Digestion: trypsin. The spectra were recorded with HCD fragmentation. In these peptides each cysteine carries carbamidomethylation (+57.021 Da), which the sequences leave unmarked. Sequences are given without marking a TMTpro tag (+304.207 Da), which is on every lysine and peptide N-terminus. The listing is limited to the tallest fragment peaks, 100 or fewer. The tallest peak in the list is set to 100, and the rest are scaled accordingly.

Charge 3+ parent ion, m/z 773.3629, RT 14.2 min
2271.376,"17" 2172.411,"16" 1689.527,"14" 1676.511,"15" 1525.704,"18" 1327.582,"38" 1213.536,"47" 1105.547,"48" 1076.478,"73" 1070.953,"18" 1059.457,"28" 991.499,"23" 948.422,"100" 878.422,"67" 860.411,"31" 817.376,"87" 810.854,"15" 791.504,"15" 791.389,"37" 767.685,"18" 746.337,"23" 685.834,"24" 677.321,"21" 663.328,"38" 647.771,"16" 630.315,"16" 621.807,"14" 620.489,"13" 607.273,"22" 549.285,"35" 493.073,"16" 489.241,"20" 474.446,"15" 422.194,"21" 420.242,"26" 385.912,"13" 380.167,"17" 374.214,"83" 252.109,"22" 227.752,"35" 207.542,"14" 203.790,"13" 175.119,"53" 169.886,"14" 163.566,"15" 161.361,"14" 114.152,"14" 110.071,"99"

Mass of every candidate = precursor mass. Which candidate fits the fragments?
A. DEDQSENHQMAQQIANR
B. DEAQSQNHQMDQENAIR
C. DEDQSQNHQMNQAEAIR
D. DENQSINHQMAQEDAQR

D, which is DENQSINHQMAQEDAQR.

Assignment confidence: firm
Ions assigned: imm H at 110.071, y1 at 175.119, int. NH at 252.109, y3 at 374.214, int. NHQ at 380.167, b1 at 420.242, y4 at 489.241, b2 at 549.285, y10++ at 607.273, b8++ at 621.807, b3 at 663.328, b9-NH3++ at 677.321, b9++ at 685.834, y6 at 746.337, prec-NH3+++ at 767.685, b4 at 791.389, y7 at 817.376, b5-H2O at 860.411, b5 at 878.422, y8 at 948.422, b6 at 991.499, y9-NH3 at 1059.457, y9 at 1076.478, b7 at 1105.547, y10 at 1213.536, y11 at 1327.582